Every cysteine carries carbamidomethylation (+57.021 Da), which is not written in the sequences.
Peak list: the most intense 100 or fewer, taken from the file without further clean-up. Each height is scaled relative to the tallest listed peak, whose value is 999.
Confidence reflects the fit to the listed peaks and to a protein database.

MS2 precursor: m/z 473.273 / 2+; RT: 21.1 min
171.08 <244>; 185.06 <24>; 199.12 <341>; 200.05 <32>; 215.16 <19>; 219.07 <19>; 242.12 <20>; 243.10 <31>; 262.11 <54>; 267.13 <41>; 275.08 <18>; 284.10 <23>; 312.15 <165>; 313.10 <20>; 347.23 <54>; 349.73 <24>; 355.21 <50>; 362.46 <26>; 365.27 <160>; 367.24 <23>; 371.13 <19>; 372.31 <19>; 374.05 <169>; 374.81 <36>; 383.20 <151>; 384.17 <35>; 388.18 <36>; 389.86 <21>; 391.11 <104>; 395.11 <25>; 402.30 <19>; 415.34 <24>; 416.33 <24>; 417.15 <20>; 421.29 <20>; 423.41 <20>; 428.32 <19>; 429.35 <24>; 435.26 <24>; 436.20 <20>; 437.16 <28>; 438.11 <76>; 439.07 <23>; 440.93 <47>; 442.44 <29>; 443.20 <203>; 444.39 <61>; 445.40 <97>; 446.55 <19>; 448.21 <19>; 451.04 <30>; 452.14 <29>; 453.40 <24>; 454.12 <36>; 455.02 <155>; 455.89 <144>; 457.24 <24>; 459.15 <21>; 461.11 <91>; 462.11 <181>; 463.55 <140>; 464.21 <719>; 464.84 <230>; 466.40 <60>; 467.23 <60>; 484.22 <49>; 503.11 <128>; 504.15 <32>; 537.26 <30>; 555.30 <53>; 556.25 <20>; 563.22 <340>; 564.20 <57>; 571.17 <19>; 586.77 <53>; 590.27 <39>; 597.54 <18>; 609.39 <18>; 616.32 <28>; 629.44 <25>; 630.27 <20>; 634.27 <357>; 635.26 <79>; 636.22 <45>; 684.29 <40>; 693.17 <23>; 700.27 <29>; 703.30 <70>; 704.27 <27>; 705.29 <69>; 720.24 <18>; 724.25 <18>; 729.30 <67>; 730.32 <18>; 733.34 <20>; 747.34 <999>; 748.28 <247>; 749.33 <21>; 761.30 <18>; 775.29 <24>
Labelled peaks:
171.08  a2
199.12  b2
262.11  y2
312.15  b3
365.27  b4-H2O or y7-H2O^2
374.05  y7^2 or y3-NH3
383.20  b4
384.17  b4 isotope
391.11  y3
462.11  y4
464.21  prec-H2O^2
484.22  b5
537.26  b6-H2O
555.30  b6
556.25  b6 isotope
563.22  y5
564.20  y5 isotope
634.27  y6
635.26  y6 isotope
684.29  b7
729.30  y7-H2O
747.34  y7
748.28  y7 isotope
Plausible peptides:
1. VVLATAESR | very high, 99%
Intensity explained: 59%; Backbone bonds with an ion: 6 of 8; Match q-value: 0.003; Observed mass: 944.531 Da; Cleavage: one end was not made by the enzyme

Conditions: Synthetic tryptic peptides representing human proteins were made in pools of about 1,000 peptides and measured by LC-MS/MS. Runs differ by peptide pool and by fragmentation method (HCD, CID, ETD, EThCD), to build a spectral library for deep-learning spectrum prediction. Instrument and fragmentation method: Orbitrap Fusion ETD, CID. Fragment m/z values are accurate only to about 0.5. Sample: chemically synthesised peptides.